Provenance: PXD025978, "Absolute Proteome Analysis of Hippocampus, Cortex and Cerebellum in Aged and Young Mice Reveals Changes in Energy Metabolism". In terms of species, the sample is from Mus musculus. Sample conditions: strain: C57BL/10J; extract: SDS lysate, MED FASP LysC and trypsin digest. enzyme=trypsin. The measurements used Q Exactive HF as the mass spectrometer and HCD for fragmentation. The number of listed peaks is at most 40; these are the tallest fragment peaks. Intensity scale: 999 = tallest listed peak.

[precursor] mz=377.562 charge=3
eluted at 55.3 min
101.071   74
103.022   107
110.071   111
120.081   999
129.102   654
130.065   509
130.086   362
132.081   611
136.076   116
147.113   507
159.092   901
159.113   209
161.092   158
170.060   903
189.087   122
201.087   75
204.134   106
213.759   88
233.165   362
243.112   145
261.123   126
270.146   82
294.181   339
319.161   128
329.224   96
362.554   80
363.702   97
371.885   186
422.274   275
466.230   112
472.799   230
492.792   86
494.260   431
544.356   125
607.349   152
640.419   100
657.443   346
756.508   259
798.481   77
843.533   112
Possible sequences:
1. WTSVIRLQK [0.99]
Modifications: none
Share of listed intensity explained: 41%
Cleavages seen: 6 of 8
Source protein: Platelet-activating factor acetylhydrolase IB subunit beta (Pafah1b1, P63005)
Organism: Mus musculus
Identified fragments: {"101.071": "imm. Q", "129.102": "y(1)-H2O", "130.086": "y(1)-NH3", "147.113": "y(1)", "159.092": "imm. W", "329.224": "y(5)^2", "363.702": "b(6)-NH3^2", "371.885": "parent-NH3^3", "422.274": "y(7)^2", "472.799": "y(8)^2", "544.356": "y(4)", "640.419": "y(5)-NH3", "657.443": "y(5)", "756.508": "y(6)", "843.533": "y(7)"}